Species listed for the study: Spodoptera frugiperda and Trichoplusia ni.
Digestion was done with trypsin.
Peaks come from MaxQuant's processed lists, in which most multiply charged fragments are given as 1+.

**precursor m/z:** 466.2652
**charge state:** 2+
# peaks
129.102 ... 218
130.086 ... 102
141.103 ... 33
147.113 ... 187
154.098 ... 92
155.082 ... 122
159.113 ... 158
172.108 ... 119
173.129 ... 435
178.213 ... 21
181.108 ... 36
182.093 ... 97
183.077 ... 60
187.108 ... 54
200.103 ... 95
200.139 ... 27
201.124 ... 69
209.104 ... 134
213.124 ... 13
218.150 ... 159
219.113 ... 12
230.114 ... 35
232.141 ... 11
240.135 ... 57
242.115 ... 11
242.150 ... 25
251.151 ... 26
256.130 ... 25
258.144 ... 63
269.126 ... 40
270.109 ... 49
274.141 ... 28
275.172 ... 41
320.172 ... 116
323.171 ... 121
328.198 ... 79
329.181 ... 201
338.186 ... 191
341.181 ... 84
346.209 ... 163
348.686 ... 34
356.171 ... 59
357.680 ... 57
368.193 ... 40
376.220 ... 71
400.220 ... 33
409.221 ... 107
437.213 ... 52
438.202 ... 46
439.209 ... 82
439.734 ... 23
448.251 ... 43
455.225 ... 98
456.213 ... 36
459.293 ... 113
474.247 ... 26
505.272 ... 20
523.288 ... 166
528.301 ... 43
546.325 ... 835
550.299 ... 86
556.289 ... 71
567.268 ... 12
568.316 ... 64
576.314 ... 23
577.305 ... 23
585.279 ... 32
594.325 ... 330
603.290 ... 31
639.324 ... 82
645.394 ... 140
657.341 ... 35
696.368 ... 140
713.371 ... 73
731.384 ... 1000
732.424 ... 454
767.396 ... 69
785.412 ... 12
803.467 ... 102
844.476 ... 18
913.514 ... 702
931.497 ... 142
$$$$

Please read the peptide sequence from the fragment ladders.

Precursor m/z = 466.2652, charge = 2+, neutral mass = 930.516 Da.

y series, reading in from the C-terminus, initial value water plus a proton (19.018):
y1 147.113: +128.095 = K
y2 218.150: +71.037 = A
y3 346.209: +128.059 = Q
y4 459.293: +113.084 = L/I
y5 546.325: +87.032 = S
y6 645.394: +99.069 = V
y7 732.424: +87.030 = S
y8 803.467: +71.043 = A
Delta (MH+ - last y): 128.06 = Q

Take a proton (1.007) as the start and read the b series from the N-terminus:
b2 200.103: +199.096 = a gap that may be A + Q (this step gives no order)
b? 785.412: +585.309 = a stretch of undetermined residues
What remains between the final b ion and the whole peptide (MH+, less water)? 128.10 = K

The peptide comes out as QASVSIQAK, calculated mass 930.513 Da. The steps do not tell L from I, so the letters chosen there are not shown by the ladders.

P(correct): 0.99
Peak labels: 546.33 [y5+]; 732.42 [y7+]; 129.10 [y1-H2O+]; 329.18 [y3-NH3+]; 147.11 [y1+]; 346.21 [y3+]; 218.15 [y2+]; 645.39 [y6+]; 696.37 [b7-H2O+]; 172.11 [a2+]; 459.29 [y4+]; 130.09 [y1-NH3+]; 803.47 [y8+]; 455.23 [b5-H2O+]; 182.09 [b2-H2O+]; 200.10 [b2+]; 328.20 [y3-H2O+]; 201.12 [y2-NH3+]; 568.32 [b6-H2O+]; 258.14 [int ASV]; 183.08 [b2-NH3+]; 240.14 [int ASV-H2O]; 270.11 [b3-NH3+]; 368.19 [b4-H2O+]; 269.13 [b3-H2O+]; 456.21 [b5-NH3+]; 400.22 [int SIQA]; 274.14 [int SVS]; 200.14 [y2-H2O+]; 256.13 [int SVS-H2O]; 785.41 [b8+]